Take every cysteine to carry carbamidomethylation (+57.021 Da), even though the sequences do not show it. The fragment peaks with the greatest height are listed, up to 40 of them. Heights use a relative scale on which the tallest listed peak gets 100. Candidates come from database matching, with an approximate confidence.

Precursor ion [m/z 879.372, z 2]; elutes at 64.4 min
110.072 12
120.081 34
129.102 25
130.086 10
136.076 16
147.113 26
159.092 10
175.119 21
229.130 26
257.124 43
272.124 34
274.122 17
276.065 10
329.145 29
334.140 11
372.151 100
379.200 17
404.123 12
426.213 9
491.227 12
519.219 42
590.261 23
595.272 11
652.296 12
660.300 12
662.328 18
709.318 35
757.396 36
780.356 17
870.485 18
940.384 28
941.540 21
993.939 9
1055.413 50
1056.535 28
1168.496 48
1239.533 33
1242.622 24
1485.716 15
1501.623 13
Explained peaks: 147.11 is y1 +K | 379.20 is y3 +TM | 595.27 is y5 +SE | 652.30 is y6 +G | 709.32 is y7 +G | 780.36 is y8 +A | 940.38 is y9 +C | 1055.41 is y10 +D | 1168.50 is y11 +L | 1239.53 is y12 +A | 1501.62 is y14 +DF | 257.12 is b3 +[Carbamyl]-GGV | 372.15 is b4 +D | 519.22 is b5 +F | 590.26 is b6 +A | 129.10 is y1-H2O | 130.09 is y1-NH3 | 229.13 is a3 | 491.23 is a5 | 272.12 is int(GVD) | 276.07 is int(DC) | 334.14 is int(DFA) | 404.12 is int(DCAG) | 120.08 is Imm-F
Assignment: [Carbamyl]-GGVDFALDCAGGSETMK
Confidence in the match: 0.90
Could also be: none
Formula: C71H112N20O28S2
Monoisotopic mass: 1756.7396 Da
Share of listed intensity explained: 70%
Protein match: All-trans-retinol dehydrogenase [NAD(+)] ADH4 (ADH4, P08319)
Position in protein: 266-282
Stretches of unproven order: G1-V3, S13-E14, T15-M16

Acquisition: Sample origin: Homo sapiens. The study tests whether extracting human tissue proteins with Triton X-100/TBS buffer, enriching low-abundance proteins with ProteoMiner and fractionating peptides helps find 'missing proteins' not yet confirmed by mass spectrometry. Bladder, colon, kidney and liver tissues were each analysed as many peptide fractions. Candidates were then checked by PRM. Sample conditions: material: liver tissue; method: LC-MS/MS, Q Exactive HF. The protease here was trypsin. Note that fragmentation was by HCD.